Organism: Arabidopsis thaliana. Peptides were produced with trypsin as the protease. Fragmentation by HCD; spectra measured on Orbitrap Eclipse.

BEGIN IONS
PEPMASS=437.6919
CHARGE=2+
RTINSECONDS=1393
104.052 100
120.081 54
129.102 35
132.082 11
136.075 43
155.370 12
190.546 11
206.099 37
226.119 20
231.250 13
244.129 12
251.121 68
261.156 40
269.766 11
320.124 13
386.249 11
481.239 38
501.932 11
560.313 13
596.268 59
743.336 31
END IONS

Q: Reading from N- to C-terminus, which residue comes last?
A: Lysine, i.e. K.

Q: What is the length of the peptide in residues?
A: Residues: 7.

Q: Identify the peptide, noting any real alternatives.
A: MFDGYNK
Confidence: 0.99
Other contenders: none

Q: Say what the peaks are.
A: 104.052 -> immonium M; 120.081 -> immonium F; 129.102 -> y1-H2O; 136.075 -> immonium Y; 244.129 -> y2-NH3; 251.121 -> a2; 261.156 -> y2; 320.124 -> FDG internal; 481.239 -> y4; 596.268 -> y5; 743.336 -> y6

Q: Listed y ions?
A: y2, y4, y5 and y6.

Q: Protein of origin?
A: S-formylglutathione hydrolase (SFGH, Q8LAS8), residues 13 to 19 (not unique: other genes encoding it, 1).

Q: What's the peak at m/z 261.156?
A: m/z 261.156 is identified as y2, representing the last 2 residues (NK), charge 1+.